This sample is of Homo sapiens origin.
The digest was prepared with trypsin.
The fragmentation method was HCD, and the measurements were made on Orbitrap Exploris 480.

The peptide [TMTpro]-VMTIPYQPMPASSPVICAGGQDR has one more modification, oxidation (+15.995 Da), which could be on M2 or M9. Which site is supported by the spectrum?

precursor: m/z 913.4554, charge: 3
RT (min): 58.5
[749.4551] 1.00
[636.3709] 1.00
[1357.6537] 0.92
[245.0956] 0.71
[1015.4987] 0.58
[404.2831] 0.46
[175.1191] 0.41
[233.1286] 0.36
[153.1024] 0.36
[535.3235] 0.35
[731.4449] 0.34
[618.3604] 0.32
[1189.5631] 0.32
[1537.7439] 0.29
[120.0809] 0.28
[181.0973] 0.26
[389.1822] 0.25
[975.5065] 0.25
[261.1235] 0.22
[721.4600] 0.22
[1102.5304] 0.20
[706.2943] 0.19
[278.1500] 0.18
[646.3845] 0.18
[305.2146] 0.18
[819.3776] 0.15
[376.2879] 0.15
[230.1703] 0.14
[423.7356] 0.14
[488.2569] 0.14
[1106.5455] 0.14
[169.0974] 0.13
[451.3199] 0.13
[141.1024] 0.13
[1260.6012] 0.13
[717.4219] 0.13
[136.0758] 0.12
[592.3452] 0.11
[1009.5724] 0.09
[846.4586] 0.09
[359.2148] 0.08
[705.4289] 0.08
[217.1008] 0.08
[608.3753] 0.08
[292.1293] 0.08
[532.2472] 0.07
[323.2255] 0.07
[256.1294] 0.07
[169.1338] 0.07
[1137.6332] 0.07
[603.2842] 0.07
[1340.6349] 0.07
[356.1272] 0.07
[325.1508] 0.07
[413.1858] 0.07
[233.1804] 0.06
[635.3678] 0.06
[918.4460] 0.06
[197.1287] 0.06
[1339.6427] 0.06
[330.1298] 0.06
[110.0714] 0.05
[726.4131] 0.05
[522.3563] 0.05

Answer: M9 ([TMTpro]-VMTIPYQPM[Oxidation]PASSPVICAGGQDR). b(2) at 535.3235, b(3) at 636.3709 and b(4) at 749.4551: consistent with M9, not with M2.

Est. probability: 99%
Annotated peaks: b(4) = 749.4551, b(3) = 636.3709, y(14) = 1357.6537, int PM[Oxidation] = 245.0956, y(10) = 1015.4987, b(1) = 404.2831, y(1) = 175.1191, int PY-CO = 233.1286, b(2) = 535.3235, b(4)-H2O = 731.4449, b(3)-H2O = 618.3604, y(12) = 1189.5631, y(16)-CH4SO = 1537.7439, int PYQ = 389.1822, int PY = 261.1235, a(4) = 721.4600, y(11) = 1102.5304, y(7) = 706.2943, whole tag = 305.2146, y(8) = 819.3776, a(1) = 376.2879, int PA = 169.0974, int PA-CO = 141.1024, y(13) = 1260.6012, imm(Y) = 136.0758, b(6) = 1009.5724, int IC = 217.1008, a(3) = 608.3753, int YQ = 292.1293, y(5) = 532.2472, int PAS = 256.1294, int PV-CO = 169.1338, b(7) = 1137.6332, y(6) = 603.2842, y(14)-NH3 = 1340.6349, int PM[Oxidation]PA = 413.1858, y(9) = 918.4460, int PV = 197.1287, y(14)-H2O = 1339.6427